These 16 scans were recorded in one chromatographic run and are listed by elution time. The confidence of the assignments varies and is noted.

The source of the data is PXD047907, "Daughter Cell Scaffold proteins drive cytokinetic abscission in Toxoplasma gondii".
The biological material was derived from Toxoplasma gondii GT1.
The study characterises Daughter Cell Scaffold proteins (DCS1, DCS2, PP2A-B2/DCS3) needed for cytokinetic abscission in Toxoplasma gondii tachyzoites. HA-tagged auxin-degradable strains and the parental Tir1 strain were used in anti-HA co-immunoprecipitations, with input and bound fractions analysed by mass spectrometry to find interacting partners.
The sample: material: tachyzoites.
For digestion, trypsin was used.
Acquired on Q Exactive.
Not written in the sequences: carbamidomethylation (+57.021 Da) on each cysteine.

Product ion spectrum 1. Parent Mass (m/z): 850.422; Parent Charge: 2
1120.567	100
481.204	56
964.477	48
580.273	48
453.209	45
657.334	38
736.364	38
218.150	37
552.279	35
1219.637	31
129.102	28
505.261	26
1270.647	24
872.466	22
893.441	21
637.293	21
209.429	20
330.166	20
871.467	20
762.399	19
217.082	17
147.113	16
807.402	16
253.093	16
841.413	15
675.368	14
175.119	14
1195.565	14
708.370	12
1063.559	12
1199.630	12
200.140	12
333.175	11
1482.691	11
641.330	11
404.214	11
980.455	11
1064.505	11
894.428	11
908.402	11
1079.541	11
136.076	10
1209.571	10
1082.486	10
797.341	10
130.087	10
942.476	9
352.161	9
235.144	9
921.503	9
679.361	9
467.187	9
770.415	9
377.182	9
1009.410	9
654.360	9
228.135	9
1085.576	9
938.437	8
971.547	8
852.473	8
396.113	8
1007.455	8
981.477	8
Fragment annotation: 129.10: y1-H2O, 130.09: y1-NH3, 147.11: y1, 200.14: y2-H2O, 218.15: y2, 228.14: internal GVA, 253.09: internal DH, 333.18: y3, 352.16: internal DHV, 404.21: y4, 453.21: a4, 467.19: internal DDHV, 481.20: b4, 505.26: y5, 552.28: y12-NH3++, 580.27: b5, 637.29: b6, 675.37: y7, 708.37: a7, 736.36: b7, 762.40: y8, 807.40: b8, 841.41: precursor-H2O++, 893.44: y9, 938.44: b9, 964.48: y10, 1007.46: b10-H2O, 1082.49: b11, 1120.57: y12, 1219.64: y13, 1482.69: b15
Ranked matches:
1. IDDHVGVAMSGITADAK [very high, 99%]
Formula: C71H118N20O26S | Calculated mass: 1698.8247 Da | Intensity explained: 64% | Observed mass: 1698.829 Da

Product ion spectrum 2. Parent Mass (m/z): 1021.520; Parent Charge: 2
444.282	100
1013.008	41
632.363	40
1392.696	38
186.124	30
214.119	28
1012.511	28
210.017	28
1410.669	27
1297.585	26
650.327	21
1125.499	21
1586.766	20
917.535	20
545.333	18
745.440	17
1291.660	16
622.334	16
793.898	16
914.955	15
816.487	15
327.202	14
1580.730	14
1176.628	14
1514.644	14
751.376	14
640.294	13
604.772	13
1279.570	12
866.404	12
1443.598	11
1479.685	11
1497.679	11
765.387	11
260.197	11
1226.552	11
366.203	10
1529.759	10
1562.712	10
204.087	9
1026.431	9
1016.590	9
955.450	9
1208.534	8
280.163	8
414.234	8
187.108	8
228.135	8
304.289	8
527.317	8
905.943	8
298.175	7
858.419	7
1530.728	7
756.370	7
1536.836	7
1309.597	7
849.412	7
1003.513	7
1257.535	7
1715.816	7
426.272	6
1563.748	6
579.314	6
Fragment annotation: 260.20: y2, 604.77: b10-H2O++, 632.36: y6, 640.29: b11-H2O++, 745.44: y7, 816.49: y8, 1012.51: precursor-H2O++, 1013.01: precursor-NH3++, 1208.53: b10-H2O, 1226.55: b10, 1279.57: b11-H2O, 1297.59: b11, 1410.67: b12
Ranked matches:
1. YMTDGM(ox)LLREALVDASLK [low, 40%]
2. YM(ox)TDGMLLREALVDASLK [very low, 20%]
Observed mass: 2041.025 Da

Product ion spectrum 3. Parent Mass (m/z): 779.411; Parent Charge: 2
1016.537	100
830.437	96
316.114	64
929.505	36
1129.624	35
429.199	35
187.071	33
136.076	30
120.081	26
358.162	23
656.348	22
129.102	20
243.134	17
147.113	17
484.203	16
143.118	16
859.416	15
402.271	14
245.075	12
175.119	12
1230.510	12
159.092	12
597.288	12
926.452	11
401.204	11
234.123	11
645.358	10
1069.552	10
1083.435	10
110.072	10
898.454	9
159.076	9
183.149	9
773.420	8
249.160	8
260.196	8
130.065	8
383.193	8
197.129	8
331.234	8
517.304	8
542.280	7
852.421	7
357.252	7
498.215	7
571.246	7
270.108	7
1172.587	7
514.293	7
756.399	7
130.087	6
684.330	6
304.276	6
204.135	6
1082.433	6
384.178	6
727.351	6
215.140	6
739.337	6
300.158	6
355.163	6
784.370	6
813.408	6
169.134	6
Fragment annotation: 129.10: y1-H2O, 130.09: y1-NH3, 147.11: y1, 159.08: a2, 187.07: b2, 215.14: internal EL-CO, 243.13: internal EL, 245.08: internal DE, 260.20: y2, 316.11: b3, 331.23: y3, 358.16: internal DEL, 401.20: a4, 402.27: y4, 429.20: b4, 517.30: y5, 542.28: b5, 645.36: y6, 773.42: y7, 813.41: y8-NH3, 830.44: y8, 929.51: y9, 1016.54: y10, 1129.62: y11
Ranked matches:
1. ADELLSVGQQDAALK [very high, 99%]
Formula: C66H112N18O25 | Calculated mass: 1556.8046 Da | Intensity explained: 60% | Observed mass: 1556.807 Da

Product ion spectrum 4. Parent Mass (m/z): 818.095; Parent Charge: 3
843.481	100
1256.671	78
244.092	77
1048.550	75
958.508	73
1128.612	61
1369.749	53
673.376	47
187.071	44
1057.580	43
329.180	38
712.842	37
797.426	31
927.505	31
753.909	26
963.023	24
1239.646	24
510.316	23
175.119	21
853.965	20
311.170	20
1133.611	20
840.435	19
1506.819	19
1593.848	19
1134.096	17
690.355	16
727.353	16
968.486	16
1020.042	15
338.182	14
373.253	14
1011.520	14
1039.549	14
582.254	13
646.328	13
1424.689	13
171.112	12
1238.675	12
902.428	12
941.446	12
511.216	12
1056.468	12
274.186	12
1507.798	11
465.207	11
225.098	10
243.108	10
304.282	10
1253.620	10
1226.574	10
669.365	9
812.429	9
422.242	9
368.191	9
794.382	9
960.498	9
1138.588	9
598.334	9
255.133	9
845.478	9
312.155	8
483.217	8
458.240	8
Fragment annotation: 171.11: internal GL, 175.12: y1, 187.07: b2, 225.10: internal SH, 243.11: internal GNA, 244.09: b3, 274.19: y2, 338.18: internal LSH, 373.25: y3, 422.24: y7++, 510.32: y4, 511.22: b6-NH3, 582.25: b7-NH3, 673.38: y5, 753.91: y13++, 797.43: y14++, 843.48: y7, 853.97: y15++, 927.51: y16++, 958.51: y8, 963.02: y17++, 1011.52: y18-NH3++, 1020.04: y18++, 1048.55: y19++, 1057.58: y9, 1128.61: y10, 1133.61: y21++, 1239.65: y11-NH3, 1256.67: y11, 1369.75: y12, 1506.82: y13, 1593.85: y14
Ranked matches:
1. GEGLGNAFLSHIQAVDGIYHVVR [very high, 99%]
Formula: C110H170N32O32 | Calculated mass: 2451.2659 Da | Intensity explained: 71% | Observed mass: 2451.263 Da

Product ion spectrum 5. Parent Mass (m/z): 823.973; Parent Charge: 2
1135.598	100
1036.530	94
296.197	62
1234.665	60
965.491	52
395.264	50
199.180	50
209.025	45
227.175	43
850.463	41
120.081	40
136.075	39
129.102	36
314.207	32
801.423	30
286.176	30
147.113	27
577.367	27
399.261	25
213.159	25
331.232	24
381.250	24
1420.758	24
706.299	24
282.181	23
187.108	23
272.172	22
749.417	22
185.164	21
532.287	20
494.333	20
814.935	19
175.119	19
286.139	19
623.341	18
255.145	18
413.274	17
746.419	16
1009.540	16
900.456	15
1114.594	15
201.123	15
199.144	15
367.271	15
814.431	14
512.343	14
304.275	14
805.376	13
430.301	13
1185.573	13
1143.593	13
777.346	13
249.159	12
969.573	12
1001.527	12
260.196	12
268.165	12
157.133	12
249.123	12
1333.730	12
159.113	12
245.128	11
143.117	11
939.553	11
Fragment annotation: 120.08: immonium F, 129.10: y1-H2O, 147.11: y1, 159.11: internal SV-CO, 187.11: internal SV, 199.14: internal VV, 199.18: a2, 201.12: internal LS, 227.18: b2, 260.20: y2, 268.17: internal SVV-H2O, 286.14: internal VAD, 286.18: internal SVV, 296.20: b3-H2O, 314.21: b3, 331.23: y3, 395.26: b4-H2O, 399.26: internal LSVV, 413.27: b4, 430.30: y4, 494.33: b5-H2O, 512.34: b5, 577.37: y5, 749.42: y7, 850.46: y8, 965.49: y9, 1036.53: y10, 1135.60: y11, 1234.67: y12, 1333.73: y13, 1420.76: y14
Ranked matches:
1. LLSVVVADTGDFVALK [very high, 99%]
Formula: C76H127N17O23 | Calculated mass: 1645.9291 Da | Intensity explained: 63% | Observed mass: 1645.931 Da

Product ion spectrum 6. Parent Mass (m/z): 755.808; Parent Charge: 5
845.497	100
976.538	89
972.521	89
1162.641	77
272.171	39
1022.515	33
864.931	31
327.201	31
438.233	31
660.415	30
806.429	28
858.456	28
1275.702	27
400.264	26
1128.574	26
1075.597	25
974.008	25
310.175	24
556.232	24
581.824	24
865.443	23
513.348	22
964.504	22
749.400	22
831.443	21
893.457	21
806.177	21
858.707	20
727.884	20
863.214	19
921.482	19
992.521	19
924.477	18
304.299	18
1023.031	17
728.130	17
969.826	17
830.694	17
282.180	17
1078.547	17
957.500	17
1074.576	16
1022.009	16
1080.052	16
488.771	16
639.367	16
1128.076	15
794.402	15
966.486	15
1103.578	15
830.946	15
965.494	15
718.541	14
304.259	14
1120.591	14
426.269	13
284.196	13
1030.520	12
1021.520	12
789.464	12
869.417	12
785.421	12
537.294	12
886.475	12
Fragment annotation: 272.17: y2, 310.18: b3-H2O, 327.20: internal VVQ, 400.26: y3, 426.27: internal VVQV, 438.23: b4-H2O, 488.77: y8++, 513.35: y4, 537.29: b5-H2O, 556.23: internal PQGGTD, 581.82: y10++, 660.42: y5, 831.44: y15++, 845.50: y7, 969.83: y27+++, 972.52: y18++, 976.54: y8, 1075.60: y9, 1103.58: b10-NH3, 1120.59: b10, 1128.08: b22-NH3++, 1128.57: b22-NH3++ M+1, 1162.64: y10, 1275.70: y11
Ranked matches:
1. EVVQVVTLHDLDVANAKPQGGTDIISVMGQFLKPR [high, 90%]
Formula: C167H276N46O51S | Calculated mass: 3774.0138 Da | Intensity explained: 53% | Observed mass: 3774.004 Da

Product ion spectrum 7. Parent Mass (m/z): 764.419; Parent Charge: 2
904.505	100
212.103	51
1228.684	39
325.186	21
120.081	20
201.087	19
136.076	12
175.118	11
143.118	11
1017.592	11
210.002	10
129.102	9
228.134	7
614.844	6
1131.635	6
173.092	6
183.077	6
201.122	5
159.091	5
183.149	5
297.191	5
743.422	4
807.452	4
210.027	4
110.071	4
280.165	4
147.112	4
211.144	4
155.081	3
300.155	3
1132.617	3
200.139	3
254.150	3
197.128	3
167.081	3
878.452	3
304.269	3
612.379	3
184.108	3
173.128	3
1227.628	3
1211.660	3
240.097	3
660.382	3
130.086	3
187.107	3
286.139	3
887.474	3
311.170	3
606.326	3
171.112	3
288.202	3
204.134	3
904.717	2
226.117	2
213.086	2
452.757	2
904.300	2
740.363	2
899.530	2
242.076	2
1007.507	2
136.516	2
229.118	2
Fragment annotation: 120.08: immonium F, 143.12: internal AV-CO, 171.11: internal AV, 173.09: a2, 175.12: y1, 183.08: b2-H2O, 183.15: internal IP-CO, 184.11: internal PN-CO, 197.13: internal VP, 200.14: internal NI-CO, 201.09: b2, 211.14: internal IP, 212.10: internal PN, 228.13: internal NI, 288.20: y2, 300.16: b3, 311.17: internal VPN, 325.19: internal PNI, 452.76: y7++, 606.33: b6-H2O, 614.84: y10++, 660.38: y5, 807.45: y6, 887.47: y7-NH3, 904.51: y7, 1017.59: y8, 1131.64: y9, 1211.66: y10-NH3, 1228.68: y10
Ranked matches:
1. EAVPNIPFQMLLR [very high, 99%]
Formula: C70H114N18O18S | Calculated mass: 1526.8279 Da | Intensity explained: 73% | Observed mass: 1526.823 Da

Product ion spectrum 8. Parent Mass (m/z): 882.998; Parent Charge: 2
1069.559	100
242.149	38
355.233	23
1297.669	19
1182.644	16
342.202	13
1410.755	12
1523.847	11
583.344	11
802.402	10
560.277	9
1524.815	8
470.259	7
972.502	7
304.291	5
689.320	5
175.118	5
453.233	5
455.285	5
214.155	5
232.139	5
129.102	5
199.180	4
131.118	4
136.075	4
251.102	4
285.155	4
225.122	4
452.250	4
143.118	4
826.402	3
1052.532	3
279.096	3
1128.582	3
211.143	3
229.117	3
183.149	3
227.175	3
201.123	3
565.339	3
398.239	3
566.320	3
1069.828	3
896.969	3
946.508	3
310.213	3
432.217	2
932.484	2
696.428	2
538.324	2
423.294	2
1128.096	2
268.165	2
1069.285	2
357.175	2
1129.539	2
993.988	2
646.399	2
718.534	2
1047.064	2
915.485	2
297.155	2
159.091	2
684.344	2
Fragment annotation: 175.12: y1, 183.15: internal LP-CO, 199.18: internal LL-CO, 201.12: internal LD-CO, 211.14: internal LP, 214.16: a2, 225.12: b2-NH3, 227.18: internal LL, 229.12: internal LD, 232.14: y2, 242.15: b2, 268.17: internal LPG, 342.20: internal LLD, 355.23: b3, 432.22: y4, 455.29: internal LLDL, 470.26: internal QLLD, 560.28: y6, 566.32: b5-NH3, 583.34: b5, 689.32: y7, 696.43: b6, 802.40: y8, 915.49: y9, 972.50: y10, 1052.53: y11-NH3, 1069.56: y11, 1182.64: y12, 1297.67: y13, 1410.76: y14, 1523.85: y15
Ranked matches:
1. IQLLDLPGIIEGAAEGR [very high, 99%]
Formula: C78H133N21O25 | Calculated mass: 1763.9781 Da | Intensity explained: 77% | Observed mass: 1763.981 Da

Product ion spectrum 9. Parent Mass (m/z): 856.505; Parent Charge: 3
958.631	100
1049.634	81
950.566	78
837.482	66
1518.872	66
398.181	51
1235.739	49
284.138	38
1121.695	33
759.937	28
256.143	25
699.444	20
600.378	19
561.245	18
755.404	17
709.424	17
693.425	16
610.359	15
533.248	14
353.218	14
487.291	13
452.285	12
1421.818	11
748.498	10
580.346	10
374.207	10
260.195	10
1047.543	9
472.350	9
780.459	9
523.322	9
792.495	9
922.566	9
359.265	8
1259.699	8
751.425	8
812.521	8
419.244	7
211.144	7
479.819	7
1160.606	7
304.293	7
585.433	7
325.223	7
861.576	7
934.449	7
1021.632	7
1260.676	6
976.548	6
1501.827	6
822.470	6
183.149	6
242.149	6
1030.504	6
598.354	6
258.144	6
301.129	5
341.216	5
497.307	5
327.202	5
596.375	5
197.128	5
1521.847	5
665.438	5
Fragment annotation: 183.15: internal PL-CO, 197.13: internal PV, 211.14: internal PL, 242.15: internal AGI, 256.14: internal PW-CO, 258.14: b2, 260.20: y2, 284.14: internal PW, 301.13: internal WN, 327.20: a3, 341.22: internal VAGI, 353.22: internal PVGV, 359.27: y3, 374.21: internal YPL, 398.18: internal PWN, 419.24: b9++, 452.29: internal PVGVV, 472.35: y4, 479.82: y8++, 487.29: internal PLYL, 523.32: internal PVGVVA, 561.25: internal PWNY, 585.43: y5, 600.38: internal PLYLL, 610.36: b6, 699.44: internal PLYLLV, 709.42: b7, 748.50: y6, 751.43: y12-NH3++, 759.94: y12++, 780.46: b8, 837.48: b9, 861.58: y7, 922.57: a10, 950.57: b10, 958.63: y8, 1021.63: a11, 1049.63: b11, 1121.70: y9, 1235.74: y10, 1421.82: y11, 1518.87: y12
Ranked matches:
1. KEPVGVVAGIVPWNYPLYLLVLK [very high, 99%]
Formula: C127H199N27O29 | Calculated mass: 2566.4927 Da | Intensity explained: 84% | Observed mass: 2566.493 Da

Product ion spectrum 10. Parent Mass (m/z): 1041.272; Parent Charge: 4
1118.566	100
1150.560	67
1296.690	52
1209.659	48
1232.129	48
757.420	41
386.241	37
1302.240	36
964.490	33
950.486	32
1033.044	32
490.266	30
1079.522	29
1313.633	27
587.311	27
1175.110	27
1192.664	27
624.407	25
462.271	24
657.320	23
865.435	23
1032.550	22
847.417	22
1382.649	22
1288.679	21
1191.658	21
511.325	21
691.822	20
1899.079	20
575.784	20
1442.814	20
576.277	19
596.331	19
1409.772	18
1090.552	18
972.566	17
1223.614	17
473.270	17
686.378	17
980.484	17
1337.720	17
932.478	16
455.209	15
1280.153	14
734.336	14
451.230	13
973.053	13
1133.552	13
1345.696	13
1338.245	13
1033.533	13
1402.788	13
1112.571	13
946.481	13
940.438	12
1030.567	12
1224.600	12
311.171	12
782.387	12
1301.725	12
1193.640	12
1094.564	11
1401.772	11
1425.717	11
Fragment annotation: 386.24: y4, 473.27: y5, 490.27: b5-H2O, 587.31: y6, 596.33: y13-H2O++, 686.38: y7, 734.34: b7-H2O, 757.42: y8, 847.42: b8-H2O, 865.44: b8, 932.48: y19++, 946.48: b9-H2O, 950.49: y28+++, 964.49: b9, 1032.55: y21++, 1033.04: y21++ M+1, 1079.52: b10, 1118.57: y23++, 1150.56: b11, 1175.11: y24++, 1191.66: y13-H2O, 1192.66: y13-H2O M+1, 1209.66: y13, 1223.61: y25-NH3++, 1232.13: y25++, 1280.15: y26-NH3++, 1288.68: y26++, 1296.69: y14, 1313.63: b12, 1409.77: y15
Ranked matches:
1. EPAPIEDIVDAYCLLNLGDSITTDHISPAGNIAVNSPAAK [high, 90%]
Formula: C181H289N47O63S | Calculated mass: 4161.0576 Da | Intensity explained: 62% | Observed mass: 4161.059 Da

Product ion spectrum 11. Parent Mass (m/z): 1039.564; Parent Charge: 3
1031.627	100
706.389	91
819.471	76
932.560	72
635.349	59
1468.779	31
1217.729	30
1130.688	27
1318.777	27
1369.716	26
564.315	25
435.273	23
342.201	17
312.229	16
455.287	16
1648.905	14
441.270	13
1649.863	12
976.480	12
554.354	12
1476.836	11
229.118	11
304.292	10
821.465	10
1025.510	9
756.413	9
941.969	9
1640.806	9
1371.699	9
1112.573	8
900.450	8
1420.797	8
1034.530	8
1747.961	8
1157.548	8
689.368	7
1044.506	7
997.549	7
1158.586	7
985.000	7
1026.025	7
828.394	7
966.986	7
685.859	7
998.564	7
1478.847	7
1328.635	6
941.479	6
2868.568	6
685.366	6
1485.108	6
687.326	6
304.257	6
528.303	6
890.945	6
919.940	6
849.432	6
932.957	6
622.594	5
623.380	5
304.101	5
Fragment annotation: 229.12: internal VE, 312.23: b3, 342.20: internal LVE, 435.27: y3, 441.27: b4, 455.29: internal LVEL, 554.35: b5, 564.32: y4, 623.38: b6-H2O, 635.35: y5, 685.37: b12++, 689.37: y6-NH3, 706.39: y6, 756.41: b7, 819.47: y7, 849.43: b16++, 890.95: b17-H2O++, 932.56: y8, 941.48: b18-H2O++, 941.97: b18-NH3++, 985.00: b19-H2O++, 997.55: b9, 1031.63: y9, 1034.53: b20-H2O++, 1112.57: b10, 1130.69: y10, 1217.73: y11, 1318.78: y12, 1369.72: b12, 1468.78: b13, 1476.84: y14, 1640.81: b15, 1648.91: y16, 1747.96: y17
Ranked matches:
1. VLVELSDLQDKEVGDGTTSVVLLAAEFLR [very high, 99%]
Formula: C138H230N34O47 | Calculated mass: 3115.6653 Da | Intensity explained: 80% | Observed mass: 3115.670 Da

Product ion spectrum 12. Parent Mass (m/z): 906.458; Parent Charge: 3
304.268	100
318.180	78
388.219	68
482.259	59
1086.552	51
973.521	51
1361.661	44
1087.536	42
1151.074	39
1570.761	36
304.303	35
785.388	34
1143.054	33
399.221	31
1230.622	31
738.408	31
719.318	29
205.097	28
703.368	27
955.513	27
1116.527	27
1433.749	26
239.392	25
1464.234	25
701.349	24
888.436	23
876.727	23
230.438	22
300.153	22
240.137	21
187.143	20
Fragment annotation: 205.10: b2, 300.15: internal EGL, 318.18: b3, 388.22: y4, 399.22: internal GIVE, 703.37: y7, 785.39: y15++, 1086.55: y21++, 1151.07: y22++, 1230.62: y12, 1361.66: y13, 1570.76: b15-H2O
Ranked matches:
1. FGIVEGLMTTVHAMTANQLTVDGPSK [high, 90%]
Formula: C118H193N31O38S2 | Calculated mass: 2716.3564 Da | Intensity explained: 43% | Observed mass: 2716.352 Da

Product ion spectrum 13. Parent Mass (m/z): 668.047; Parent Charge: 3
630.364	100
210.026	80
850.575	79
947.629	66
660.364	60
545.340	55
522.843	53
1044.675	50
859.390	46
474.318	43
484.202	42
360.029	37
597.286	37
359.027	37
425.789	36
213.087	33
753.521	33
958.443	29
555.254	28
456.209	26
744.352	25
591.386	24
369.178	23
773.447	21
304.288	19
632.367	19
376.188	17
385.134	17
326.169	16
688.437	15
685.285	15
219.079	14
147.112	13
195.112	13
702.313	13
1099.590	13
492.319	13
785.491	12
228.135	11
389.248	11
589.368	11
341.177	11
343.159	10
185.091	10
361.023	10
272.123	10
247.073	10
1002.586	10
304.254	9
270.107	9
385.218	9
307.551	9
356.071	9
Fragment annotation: 147.11: y1, 185.09: a2, 195.11: internal PP, 213.09: b2, 270.11: internal PDG, 272.12: internal DGV, 369.18: internal PDGV, 376.19: internal LFD, 385.13: b4, 425.79: y8++, 456.21: a5, 474.32: y9++, 484.20: b5, 492.32: internal PPILA, 522.84: y10++, 589.37: internal PPPILA, 591.39: internal PPILAV, 597.29: b6, 744.35: b7, 753.52: y7, 850.58: y8, 859.39: b8, 947.63: y9, 958.44: b9, 1044.68: y10
Ranked matches:
1. DPDGVLFDVPPPPILAVLK [very high, 99%]
Formula: C96H152N20O26 | Calculated mass: 2001.1187 Da | Intensity explained: 53% | Observed mass: 2001.119 Da

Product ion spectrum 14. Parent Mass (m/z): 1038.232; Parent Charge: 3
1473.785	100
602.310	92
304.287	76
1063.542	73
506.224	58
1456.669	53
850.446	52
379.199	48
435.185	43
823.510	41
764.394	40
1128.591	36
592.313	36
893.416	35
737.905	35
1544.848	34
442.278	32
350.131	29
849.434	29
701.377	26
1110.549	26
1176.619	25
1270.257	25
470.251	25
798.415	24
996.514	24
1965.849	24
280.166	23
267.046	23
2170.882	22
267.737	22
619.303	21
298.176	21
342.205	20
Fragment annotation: 280.17: internal PLS-H2O, 298.18: internal PLS, 379.20: y3, 592.31: y6, 764.39: y8, 1063.54: y11, 1128.59: b11, 1176.62: y12, 1473.79: y15, 1544.85: y16
Ranked matches:
1. GVTSSQVQDLLLLDVAPLSLGLETAGGVMTK [high, 90%]
Formula: C136H234N34O46S | Calculated mass: 3111.6737 Da | Intensity explained: 34% | Observed mass: 3111.674 Da

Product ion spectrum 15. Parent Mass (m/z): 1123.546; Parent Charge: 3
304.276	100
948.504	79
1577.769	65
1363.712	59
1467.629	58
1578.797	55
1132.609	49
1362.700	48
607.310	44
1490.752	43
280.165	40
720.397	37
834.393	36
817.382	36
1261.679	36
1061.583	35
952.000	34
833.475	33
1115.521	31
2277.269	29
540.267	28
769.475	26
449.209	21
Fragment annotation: 449.21: b4, 607.31: y5, 720.40: y6, 769.48: y7-CH4SO, 817.38: b8-NH3, 833.48: y7, 834.39: b8, 948.50: y8, 1061.58: y9, 1132.61: y10, 1261.68: y11, 1362.70: y12, 1363.71: y12 M+1, 1467.63: b15, 1490.75: y14, 1577.77: y15
Ranked matches:
1. YGLDATNVGDEGGFAPNISGATEALDLLM(ox)EAIK [high, 90%]
Formula: C146H230N36O53S | Calculated mass: 3367.6130 Da | Intensity explained: 69% | Observed mass: 3367.616 Da

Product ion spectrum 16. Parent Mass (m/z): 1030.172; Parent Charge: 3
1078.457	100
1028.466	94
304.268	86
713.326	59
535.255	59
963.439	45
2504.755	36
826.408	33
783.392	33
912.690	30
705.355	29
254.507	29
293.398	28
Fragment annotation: 535.26: y4, 705.36: y6, 713.33: b6, 963.44: y8, 1078.46: y9
Ranked matches:
1. DIPQCVDILSDILLNSTIDEEAVQMEK [low, 60%]
Observed mass: 3087.494 Da